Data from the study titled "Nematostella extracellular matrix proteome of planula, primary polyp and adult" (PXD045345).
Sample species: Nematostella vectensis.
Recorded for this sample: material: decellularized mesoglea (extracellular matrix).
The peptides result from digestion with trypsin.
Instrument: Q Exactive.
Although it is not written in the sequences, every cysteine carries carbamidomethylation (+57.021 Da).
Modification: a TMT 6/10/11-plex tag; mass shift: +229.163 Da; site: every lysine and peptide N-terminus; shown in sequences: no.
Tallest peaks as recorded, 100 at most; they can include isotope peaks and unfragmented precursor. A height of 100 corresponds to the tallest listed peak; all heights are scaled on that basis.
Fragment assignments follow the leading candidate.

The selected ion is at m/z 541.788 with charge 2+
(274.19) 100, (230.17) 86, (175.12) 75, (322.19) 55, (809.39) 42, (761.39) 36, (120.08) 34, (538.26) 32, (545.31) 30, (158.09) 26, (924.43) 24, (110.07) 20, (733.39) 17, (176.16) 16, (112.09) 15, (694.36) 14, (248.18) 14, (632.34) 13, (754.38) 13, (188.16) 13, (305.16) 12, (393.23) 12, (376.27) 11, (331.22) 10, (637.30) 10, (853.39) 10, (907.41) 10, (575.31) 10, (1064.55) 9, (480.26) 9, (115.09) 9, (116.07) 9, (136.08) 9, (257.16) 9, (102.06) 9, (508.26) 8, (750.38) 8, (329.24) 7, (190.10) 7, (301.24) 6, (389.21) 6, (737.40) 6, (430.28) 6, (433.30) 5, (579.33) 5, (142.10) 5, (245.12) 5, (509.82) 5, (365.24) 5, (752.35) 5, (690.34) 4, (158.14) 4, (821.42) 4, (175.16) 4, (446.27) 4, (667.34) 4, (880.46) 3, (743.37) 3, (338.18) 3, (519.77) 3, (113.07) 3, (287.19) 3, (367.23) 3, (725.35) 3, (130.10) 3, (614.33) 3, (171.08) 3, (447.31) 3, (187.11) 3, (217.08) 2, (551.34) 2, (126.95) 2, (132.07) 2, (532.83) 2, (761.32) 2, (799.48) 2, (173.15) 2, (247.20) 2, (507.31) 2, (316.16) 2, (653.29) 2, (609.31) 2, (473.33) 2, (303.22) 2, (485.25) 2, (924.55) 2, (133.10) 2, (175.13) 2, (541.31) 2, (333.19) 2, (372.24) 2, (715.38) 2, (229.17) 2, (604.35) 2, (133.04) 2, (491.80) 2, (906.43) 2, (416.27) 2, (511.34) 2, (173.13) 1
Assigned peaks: {"102.06": "immonium E", "112.09": "immonium R-NH3", "120.08": "immonium F", "158.09": "y1-NH3+", "175.12": "y1+", "230.17": "whole tag", "303.22": "a1+", "305.16": "y2-NH3+", "322.19": "y2+", "331.22": "b1+", "430.28": "b2+", "538.26": "y4+", "545.31": "b3+", "604.35": "a4+", "614.33": "b4-H2O+", "632.34": "b4+", "653.29": "y5+", "733.39": "a5+", "743.37": "b5-H2O+", "752.35": "y6+", "761.39": "b5+"}
Top candidate: TVDSEFR
Estimated confidence: almost certain
Elemental formula: C44[13C]4H76N11[15N]O16 | Matched intensity: 46% | Bond coverage: 6 of 6 | From protein: Uncharacterized protein (NEMVEDRAFT_v1g222026, A7T405) | Protein positions: 294-300 | Order not shown by the fragments: none